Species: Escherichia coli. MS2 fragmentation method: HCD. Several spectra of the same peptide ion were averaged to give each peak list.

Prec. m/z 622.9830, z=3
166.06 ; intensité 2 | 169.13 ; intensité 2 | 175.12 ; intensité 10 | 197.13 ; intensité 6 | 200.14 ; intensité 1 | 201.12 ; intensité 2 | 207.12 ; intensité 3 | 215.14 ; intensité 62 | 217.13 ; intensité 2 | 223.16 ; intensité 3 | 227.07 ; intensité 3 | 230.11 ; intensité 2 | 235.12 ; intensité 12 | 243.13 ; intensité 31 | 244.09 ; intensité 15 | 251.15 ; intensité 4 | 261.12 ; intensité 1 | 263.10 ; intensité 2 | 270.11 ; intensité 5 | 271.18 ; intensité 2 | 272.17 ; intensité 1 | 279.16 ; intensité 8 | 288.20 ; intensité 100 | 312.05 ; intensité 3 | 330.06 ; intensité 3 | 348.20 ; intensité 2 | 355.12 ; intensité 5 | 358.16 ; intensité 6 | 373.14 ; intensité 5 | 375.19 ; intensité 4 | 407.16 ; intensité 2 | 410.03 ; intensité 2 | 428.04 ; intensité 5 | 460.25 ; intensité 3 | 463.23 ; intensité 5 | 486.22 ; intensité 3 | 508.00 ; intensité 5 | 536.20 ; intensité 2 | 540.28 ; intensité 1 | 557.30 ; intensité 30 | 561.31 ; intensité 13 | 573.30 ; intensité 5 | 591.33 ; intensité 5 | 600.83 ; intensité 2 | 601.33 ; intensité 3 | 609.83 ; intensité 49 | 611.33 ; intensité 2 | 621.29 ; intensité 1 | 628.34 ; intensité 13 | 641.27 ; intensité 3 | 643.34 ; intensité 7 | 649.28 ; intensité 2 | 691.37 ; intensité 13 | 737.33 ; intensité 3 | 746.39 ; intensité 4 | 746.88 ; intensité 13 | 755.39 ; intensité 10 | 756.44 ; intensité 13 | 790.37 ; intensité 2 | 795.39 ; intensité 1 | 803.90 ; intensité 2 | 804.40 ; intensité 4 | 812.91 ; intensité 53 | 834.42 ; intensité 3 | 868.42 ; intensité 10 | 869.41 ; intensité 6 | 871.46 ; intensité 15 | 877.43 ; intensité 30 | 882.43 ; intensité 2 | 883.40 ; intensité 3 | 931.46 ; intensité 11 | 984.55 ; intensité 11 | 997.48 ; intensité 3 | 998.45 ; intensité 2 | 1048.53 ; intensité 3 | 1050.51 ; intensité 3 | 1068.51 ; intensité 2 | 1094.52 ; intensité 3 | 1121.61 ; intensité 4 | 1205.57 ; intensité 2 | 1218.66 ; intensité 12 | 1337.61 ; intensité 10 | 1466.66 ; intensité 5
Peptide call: LEDQYPHLDKAPGDIR (0.99)
PTMs: none
Molecular formula: C82H127N23O27
Matched intensity: 83%
Protein: Ribose import ATP-binding protein RbsA (rbsA, P04983)
Position in protein: 242-257
Stretches of unproven order: G13-D14
Annotated peaks: 175.12: y1; 200.14: int. KA; 207.12: int. PH-CO; 215.14: a2; 223.16: int. HL-CO; 235.12: int. PH; 243.13: b2; 244.09: int. DQ; 251.15: int. HL; 261.12: int. YP; 270.11: int. PGD; 271.18: y2-NH3; 279.16: y5++; 288.20: y2; 348.20: int. PHL; 355.12: int. EDQ-H2O; 358.16: b3; 373.14: int. EDQ; 407.16: int. DQY; 460.25: y4; 463.23: int. PHLD; 486.22: b4; 536.20: int. EDQY; 540.28: y5-NH3; 557.30: y5; 561.31: y10++; 591.33: int. PHLDK; 600.83: y11-H2O++; 601.33: y11-H2O++ iso1; 609.83: y11++; 621.29: a5; 628.34: y6; 649.28: b5; 691.37: y12++; 746.39: y13-H2O++; 746.88: y13-NH3++; 755.39: y13++; 756.44: y7; 790.37: b14++; 803.90: y14-H2O++; 804.40: y14-NH3++; 812.91: y14++; 868.42: y15-H2O++; 871.46: y8; 877.43: y15++; 883.40: b7; 984.55: y9; 1121.61: y10; 1218.66: y11